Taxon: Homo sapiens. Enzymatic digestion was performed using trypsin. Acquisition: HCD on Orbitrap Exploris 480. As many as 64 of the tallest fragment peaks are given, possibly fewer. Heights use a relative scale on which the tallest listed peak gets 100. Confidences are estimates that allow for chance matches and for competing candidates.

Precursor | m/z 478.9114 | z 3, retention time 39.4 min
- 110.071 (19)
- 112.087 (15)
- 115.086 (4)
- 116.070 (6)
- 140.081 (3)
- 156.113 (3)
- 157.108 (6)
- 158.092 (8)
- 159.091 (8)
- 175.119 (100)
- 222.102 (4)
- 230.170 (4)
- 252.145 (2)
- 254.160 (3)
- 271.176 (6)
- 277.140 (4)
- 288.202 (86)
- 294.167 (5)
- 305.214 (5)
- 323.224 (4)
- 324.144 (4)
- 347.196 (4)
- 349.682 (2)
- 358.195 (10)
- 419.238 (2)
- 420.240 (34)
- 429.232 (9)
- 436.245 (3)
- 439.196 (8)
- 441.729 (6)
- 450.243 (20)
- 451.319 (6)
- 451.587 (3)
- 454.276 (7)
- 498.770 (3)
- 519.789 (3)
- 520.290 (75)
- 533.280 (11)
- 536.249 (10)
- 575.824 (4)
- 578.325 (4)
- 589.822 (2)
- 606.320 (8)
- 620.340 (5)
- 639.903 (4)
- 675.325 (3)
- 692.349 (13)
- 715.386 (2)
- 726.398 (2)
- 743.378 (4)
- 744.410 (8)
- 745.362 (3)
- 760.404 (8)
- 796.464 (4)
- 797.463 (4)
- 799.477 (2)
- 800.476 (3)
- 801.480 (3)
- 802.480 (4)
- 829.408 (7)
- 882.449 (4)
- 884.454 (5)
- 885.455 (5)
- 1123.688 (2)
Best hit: [+304.2071]-DWHRPC[+47.9847]LR [90%]
Mods: a TMTpro tag on the N-terminus and trioxidation on C6
Monoisotopic mass: 1433.7159 Da
Explained intensity: 62%
Cleavages seen: 7 of 7
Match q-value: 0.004
Source protein: Cysteine-rich protein 2 (CRIP2, P52943)
Organism: Homo sapiens
Neutral mass: 1433.712 Da
Order not fixed by the main ion series: none
What each peak is:
- 110.071 (19) imm(H)
- 112.087 (15) imm(R-NH3)
- 115.086 (4) unknown
- 116.070 (6) unknown
- 140.081 (3) unknown
- 156.113 (3) unknown
- 157.108 (6) y1-H2O
- 158.092 (8) y1-NH3
- 159.091 (8) imm(W)
- 175.119 (100) y1
- 222.102 (4) unknown
- 230.170 (4) unknown
- 252.145 (2) unknown
- 254.160 (3) RP internal
- 271.176 (6) y2-NH3
- 277.140 (4) y6^3
- 288.202 (86) y2
- 294.167 (5) HR internal
- 305.214 (5) intact tag
- 323.224 (4) unknown
- 324.144 (4) WH internal
- 347.196 (4) unknown
- 349.682 (2) unknown
- 358.195 (10) unknown
- 419.238 (2) unknown
- 420.240 (34) b1
- 429.232 (9) unknown
- 436.245 (3) unknown
- 439.196 (8) y3
- 441.729 (6) b4-NH3^2
- 450.243 (20) b4^2
- 451.319 (6) unknown
- 451.587 (3) unknown
- 454.276 (7) unknown
- 498.770 (3) b5^2
- 519.789 (3) unknown
- 520.290 (75) unknown
- 533.280 (11) unknown
- 536.249 (10) y4
- 575.824 (4) unknown
- 578.325 (4) a2
- 589.822 (2) unknown
- 606.320 (8) b2
- 620.340 (5) unknown
- 639.903 (4) unknown
- 675.325 (3) y5-NH3
- 692.349 (13) y5
- 715.386 (2) a3
- 726.398 (2) unknown
- 743.378 (4) b3
- 744.410 (8) unknown
- 745.362 (3) unknown
- 760.404 (8) unknown
- 796.464 (4) unknown
- 797.463 (4) unknown
- 799.477 (2) unknown
- 800.476 (3) unknown
- 801.480 (3) unknown
- 802.480 (4) unknown
- 829.408 (7) y6
- 882.449 (4) b4-NH3
- 884.454 (5) unknown
- 885.455 (5) unknown
- 1123.688 (2) unknown